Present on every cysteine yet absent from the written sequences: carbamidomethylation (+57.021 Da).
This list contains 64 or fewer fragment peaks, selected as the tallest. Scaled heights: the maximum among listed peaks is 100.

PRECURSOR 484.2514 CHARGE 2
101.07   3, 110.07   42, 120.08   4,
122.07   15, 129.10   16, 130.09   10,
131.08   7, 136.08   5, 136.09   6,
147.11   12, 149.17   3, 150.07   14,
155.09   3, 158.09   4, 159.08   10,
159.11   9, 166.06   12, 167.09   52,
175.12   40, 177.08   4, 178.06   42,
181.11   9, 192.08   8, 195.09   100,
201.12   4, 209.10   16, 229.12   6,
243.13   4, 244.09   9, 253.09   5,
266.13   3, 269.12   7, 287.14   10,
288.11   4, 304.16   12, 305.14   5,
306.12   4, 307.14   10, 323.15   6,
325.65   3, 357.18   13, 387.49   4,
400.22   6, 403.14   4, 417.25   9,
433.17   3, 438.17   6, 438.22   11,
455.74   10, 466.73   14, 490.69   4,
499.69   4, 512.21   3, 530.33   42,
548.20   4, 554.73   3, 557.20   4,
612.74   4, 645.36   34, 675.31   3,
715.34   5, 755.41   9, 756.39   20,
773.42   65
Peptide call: GHQDIIER
Match probability: 99%
Next best: none close
Mods: none
Chemical formula: C40H66N14O14
Calculated mass: 966.4883 Da
Mass error: -0.0 ppm
Share of listed intensity explained: 63%
Cleavages seen: 7 of 7
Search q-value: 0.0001
Species: Fusobacterium nucleatum
Fragment ions: 195.09 b2 | 773.42 y6 | 167.09 a2 | 530.33 y4 | 110.07 immonium H | 175.12 y1 | 645.36 y5 | 756.39 y6-NH3 | 357.18 QDI internal | 304.16 y2 | 287.14 y2-NH3 | 455.74 y7^2 | 417.25 y3 | 244.09 QD internal | 755.41 y6-H2O | 438.17 b4 | 323.15 b3 | 400.22 y3-NH3 | 229.12 DI internal | 305.14 b3-H2O | 158.09 y1-NH3 | 177.08 b2-H2O | 306.12 b3-NH3 | 201.12 DI-CO internal | 243.13 IE internal | 266.13 HQ internal | 101.07 immonium Q

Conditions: Biological source: Fusobacterium nucleatum subsp. nucleatum ATCC 23726. Sample details: strain: ATCC 23726; material: cells; genome: NZ_CP028109.1. enzyme=trypsin. Mass spectrometer: Orbitrap Fusion. Fragmentation method: HCD.